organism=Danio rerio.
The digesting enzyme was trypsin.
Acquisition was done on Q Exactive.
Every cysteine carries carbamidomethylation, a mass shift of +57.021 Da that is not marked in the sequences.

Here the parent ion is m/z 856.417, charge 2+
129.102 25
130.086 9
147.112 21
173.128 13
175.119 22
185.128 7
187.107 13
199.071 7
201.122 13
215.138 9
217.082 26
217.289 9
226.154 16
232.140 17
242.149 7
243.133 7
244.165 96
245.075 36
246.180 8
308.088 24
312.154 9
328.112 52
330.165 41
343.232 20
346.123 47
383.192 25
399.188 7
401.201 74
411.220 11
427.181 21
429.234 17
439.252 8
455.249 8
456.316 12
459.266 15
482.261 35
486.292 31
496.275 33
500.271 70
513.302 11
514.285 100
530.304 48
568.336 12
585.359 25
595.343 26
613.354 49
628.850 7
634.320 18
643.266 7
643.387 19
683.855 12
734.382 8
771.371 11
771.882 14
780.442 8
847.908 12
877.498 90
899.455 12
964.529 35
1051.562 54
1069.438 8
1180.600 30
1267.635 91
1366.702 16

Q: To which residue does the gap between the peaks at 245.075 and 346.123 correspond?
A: Between the peaks lies a gap of 101.048, matching threonine (T), for which the residue mass is 101.048.

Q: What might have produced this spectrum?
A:
1. DETVSESSPHIANIGR	99%

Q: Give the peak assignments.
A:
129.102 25 unassigned
130.086 9 unassigned
147.112 21 unassigned
173.128 13 TV-CO internal
175.119 22 y1+
185.128 7 IA internal
187.107 13 VS internal
199.071 7 unassigned
201.122 13 TV internal
215.138 9 unassigned
217.082 26 a2+
217.289 9 unassigned
226.154 16 unassigned
232.140 17 y2+
242.149 7 unassigned
243.133 7 unassigned
244.165 96 unassigned
245.075 36 b2+
246.180 8 unassigned
308.088 24 unassigned
312.154 9 ETV-H2O internal
328.112 52 b3-H2O+
330.165 41 ETV internal
343.232 20 unassigned
346.123 47 b3+
383.192 25 unassigned
399.188 7 unassigned
401.201 74 unassigned
411.220 11 unassigned
427.181 21 b4-H2O+
429.234 17 unassigned
439.252 8 y8++
455.249 8 unassigned
456.316 12 unassigned
459.266 15 y4+
482.261 35 unassigned
486.292 31 unassigned
496.275 33 unassigned
500.271 70 unassigned
513.302 11 unassigned
514.285 100 unassigned
530.304 48 y5+
568.336 12 unassigned
585.359 25 unassigned
595.343 26 unassigned
613.354 49 unassigned
628.850 7 unassigned
634.320 18 y12++
643.266 7 unassigned
643.387 19 y6+
683.855 12 y13++
734.382 8 y14++
771.371 11 unassigned
771.882 14 unassigned
780.442 8 y7+
847.908 12 prec-NH3++
877.498 90 y8+
899.455 12 unassigned
964.529 35 y9+
1051.562 54 y10+
1069.438 8 b10+
1180.600 30 y11+
1267.635 91 y12+
1366.702 16 y13+

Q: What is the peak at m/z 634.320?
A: m/z 634.320 represents y12++, namely the last 12 residues (SESSPHIANIGR), charge 2+.

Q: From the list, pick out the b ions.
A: b2, b3 and b10.